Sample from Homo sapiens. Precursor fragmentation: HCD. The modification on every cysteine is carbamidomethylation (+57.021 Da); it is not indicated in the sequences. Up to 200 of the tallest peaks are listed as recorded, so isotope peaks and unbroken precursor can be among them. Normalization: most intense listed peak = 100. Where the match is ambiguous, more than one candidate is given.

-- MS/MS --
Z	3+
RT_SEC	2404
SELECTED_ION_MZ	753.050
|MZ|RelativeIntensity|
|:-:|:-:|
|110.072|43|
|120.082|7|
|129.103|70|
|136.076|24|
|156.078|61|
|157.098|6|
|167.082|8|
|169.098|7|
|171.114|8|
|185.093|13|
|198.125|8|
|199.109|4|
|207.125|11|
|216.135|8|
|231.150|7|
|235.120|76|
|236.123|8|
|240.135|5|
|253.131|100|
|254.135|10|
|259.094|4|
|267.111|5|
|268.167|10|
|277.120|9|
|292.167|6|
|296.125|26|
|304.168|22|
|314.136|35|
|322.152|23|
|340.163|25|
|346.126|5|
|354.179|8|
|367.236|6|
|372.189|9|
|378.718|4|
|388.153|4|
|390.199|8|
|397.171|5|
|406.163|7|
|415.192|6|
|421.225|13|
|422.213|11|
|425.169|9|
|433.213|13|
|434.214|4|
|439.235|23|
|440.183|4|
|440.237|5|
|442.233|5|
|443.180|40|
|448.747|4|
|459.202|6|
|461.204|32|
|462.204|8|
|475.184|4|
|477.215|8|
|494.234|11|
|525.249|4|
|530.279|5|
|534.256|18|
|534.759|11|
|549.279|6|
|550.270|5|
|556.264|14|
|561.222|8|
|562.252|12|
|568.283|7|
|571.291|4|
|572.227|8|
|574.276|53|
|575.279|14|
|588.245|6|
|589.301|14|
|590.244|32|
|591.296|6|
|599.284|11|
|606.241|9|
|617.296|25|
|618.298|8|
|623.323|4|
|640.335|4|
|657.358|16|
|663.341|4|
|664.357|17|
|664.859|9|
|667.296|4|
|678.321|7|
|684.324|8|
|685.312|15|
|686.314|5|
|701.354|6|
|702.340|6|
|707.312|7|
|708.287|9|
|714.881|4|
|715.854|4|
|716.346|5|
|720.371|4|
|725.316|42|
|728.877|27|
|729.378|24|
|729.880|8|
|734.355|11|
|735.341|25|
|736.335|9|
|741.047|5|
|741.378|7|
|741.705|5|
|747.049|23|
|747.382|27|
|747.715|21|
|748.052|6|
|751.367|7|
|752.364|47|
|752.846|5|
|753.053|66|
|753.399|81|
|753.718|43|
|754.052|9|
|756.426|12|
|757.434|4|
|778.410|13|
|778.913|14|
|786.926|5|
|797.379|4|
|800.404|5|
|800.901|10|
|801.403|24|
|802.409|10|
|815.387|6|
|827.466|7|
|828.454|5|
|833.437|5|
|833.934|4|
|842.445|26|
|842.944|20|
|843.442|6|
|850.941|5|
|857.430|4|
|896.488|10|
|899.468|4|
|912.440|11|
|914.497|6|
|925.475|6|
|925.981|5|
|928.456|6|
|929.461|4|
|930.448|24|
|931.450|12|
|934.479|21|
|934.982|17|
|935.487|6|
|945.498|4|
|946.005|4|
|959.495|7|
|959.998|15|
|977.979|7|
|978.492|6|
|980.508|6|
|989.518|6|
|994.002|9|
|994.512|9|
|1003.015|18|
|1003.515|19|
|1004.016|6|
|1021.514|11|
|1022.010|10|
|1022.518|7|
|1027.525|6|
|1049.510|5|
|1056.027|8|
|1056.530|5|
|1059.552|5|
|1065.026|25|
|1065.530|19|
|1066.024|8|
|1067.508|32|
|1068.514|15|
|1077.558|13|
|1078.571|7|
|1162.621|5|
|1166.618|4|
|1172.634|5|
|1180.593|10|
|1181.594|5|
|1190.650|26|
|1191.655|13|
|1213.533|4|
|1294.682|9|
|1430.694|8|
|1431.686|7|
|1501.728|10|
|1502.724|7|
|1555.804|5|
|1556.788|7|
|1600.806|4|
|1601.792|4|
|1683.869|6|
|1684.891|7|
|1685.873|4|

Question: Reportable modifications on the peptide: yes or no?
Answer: Negative.

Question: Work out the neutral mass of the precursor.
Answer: Subtract 1.00728 from the m/z and multiply the result by 3: 2256.128 Da.

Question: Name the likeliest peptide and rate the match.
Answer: KSSSPAVVASYLHEVQPHSPH (prob. 90%)

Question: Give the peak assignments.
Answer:
110.072: immonium H
136.076: immonium Y
156.078: y1
157.098: internal SP-CO
167.082: internal SP-H2O
169.098: internal PA
171.114: internal AV
185.093: internal SP
198.125: b2-H2O
199.109: b2-NH3
216.135: b2
235.120: y2-H2O
236.123: y2-H2O M+1
253.131: y2
254.135: y2 M+1
267.111: internal HE
268.167: internal PAV
322.152: y3-H2O
340.163: y3
367.236: internal PAVV
372.189: b4-H2O
378.718: b8^2+
390.199: b4
448.747: b10-H2O^2+
494.234: internal HEVQ
525.249: y9-H2O^2+
530.279: b11-H2O^2+
534.256: y9^2+
534.759: y9^2+ M+1
556.264: y5-H2O
574.276: y5
575.279: y5 M+1
640.335: b7-NH3
657.358: b7
664.357: b13^2+
664.859: b13^2+ M+1
684.324: y6-H2O
685.312: y6-NH3
686.314: y6-NH3 M+1
702.340: y6
715.854: y12^2+
720.371: b14-NH3^2+
728.877: b14^2+
729.378: b14^2+ M+1
729.880: b14^2+ M+2
747.049: parent-H2O^3+
747.382: parent-H2O^3+ M+1
747.715: parent-H2O^3+ M+2
748.052: parent-H2O^3+ M+3
751.367: y13^2+
753.053: parent^3+
756.426: b8
757.434: b8 M+1
778.410: b15^2+
778.913: b15^2+ M+1
800.901: y14^2+
801.403: y7
802.409: y7 M+1
827.466: b9
833.437: b16-H2O^2+
833.934: b16-H2O^2+ M+1
842.445: b16^2+
842.944: b16^2+ M+1
843.442: b16^2+ M+2
896.488: b10-H2O
912.440: y8-H2O
914.497: b10
925.475: y17-H2O^2+
925.981: y17-H2O^2+ M+1
930.448: y8
931.450: y8 M+1
934.479: y17^2+
934.982: y17^2+ M+1
935.487: y17^2+ M+2
959.495: b18^2+
959.998: b18^2+ M+1
994.002: b19-H2O^2+
994.512: b19-H2O^2+ M+1
1003.015: b19^2+
1003.515: b19^2+ M+1
1004.016: b19^2+ M+2
1021.514: y19^2+
1022.010: y19^2+ M+1
1022.518: y19^2+ M+2
1056.027: y20-H2O^2+
1056.530: y20-H2O^2+ M+1
1059.552: b11-H2O
1065.026: y20^2+
1065.530: y20^2+ M+1
1066.024: y20^2+ M+2
1067.508: y9
1068.514: y9 M+1
1077.558: b11
1172.634: b12-H2O
1180.593: y10
1181.594: y10 M+1
1190.650: b12
1191.655: b12 M+1
1430.694: y12
1431.686: y12 M+1
1501.728: y13
1502.724: y13 M+1
1555.804: b15
1600.806: y14
1683.869: b16

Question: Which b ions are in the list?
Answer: b2, b4, b7, b8, b9, b10, b11, b12, b13, b14, b15, b16, b18 and b19.

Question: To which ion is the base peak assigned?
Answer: m/z 253.131 is assigned as y2, that is, the last 2 residues (PH), charge 1+.

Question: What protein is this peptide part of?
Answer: KN motif and ankyrin repeat domain-containing protein 4 (KANK4, Q5T7N3), residues 791 to 811.

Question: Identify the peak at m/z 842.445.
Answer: m/z 842.445, ion b16^2+, the first 16 residues (KSSSPAVVASYLHEVQ), charge 2+.